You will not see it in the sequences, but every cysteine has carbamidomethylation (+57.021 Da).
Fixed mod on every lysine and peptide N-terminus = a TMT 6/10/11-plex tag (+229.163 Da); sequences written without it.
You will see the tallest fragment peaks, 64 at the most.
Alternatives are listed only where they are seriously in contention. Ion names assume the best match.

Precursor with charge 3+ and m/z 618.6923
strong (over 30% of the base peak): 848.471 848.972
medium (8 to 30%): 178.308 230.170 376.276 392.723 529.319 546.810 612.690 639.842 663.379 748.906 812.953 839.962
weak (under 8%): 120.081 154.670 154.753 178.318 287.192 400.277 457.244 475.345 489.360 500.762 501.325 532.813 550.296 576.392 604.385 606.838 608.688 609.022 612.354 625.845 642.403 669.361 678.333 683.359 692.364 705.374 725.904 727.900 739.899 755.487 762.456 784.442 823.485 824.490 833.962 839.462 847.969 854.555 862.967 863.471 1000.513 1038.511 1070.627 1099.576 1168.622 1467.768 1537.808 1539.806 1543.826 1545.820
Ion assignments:
ion	m/z
y1 +K	376.276
y2 +I	489.360
y3 +S	576.392
y5 +GE	762.456
y6++ +E[+21.9819]	457.244
y7 +S	1000.513
y7++	500.762
y8 +V	1099.576
y8++	550.296
y9++ +L	606.838
y10++ +L	663.379
y11++ +E	727.900
y12++ +L	784.442
b1 +G	287.192
b2 +L	400.277
b3 +E	529.319
b4 +L	642.403
b5 +L	755.487
b6 +V	854.555
a3	501.325
parent-H2O+++	612.690
cleaved tag	230.170
Assignment: GLELLVSEGESIK, carrying a sodium ion in place of a proton (+21.982 Da) at an undetermined site
Confidence: 0.90
Alternative assignments: nothing close
Neutral mass: 1853.055 Da

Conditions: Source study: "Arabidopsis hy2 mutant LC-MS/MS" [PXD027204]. Sample origin: Arabidopsis thaliana. Recorded for this sample: strain: Col-4; material: seedlings; genotype: wild type; medium: half-strength Murashige and Skoog, 1% sucrose, agar; fraction: 5. Digestion enzyme: trypsin. Instrument = Orbitrap Fusion Lumos; fragmentation = HCD.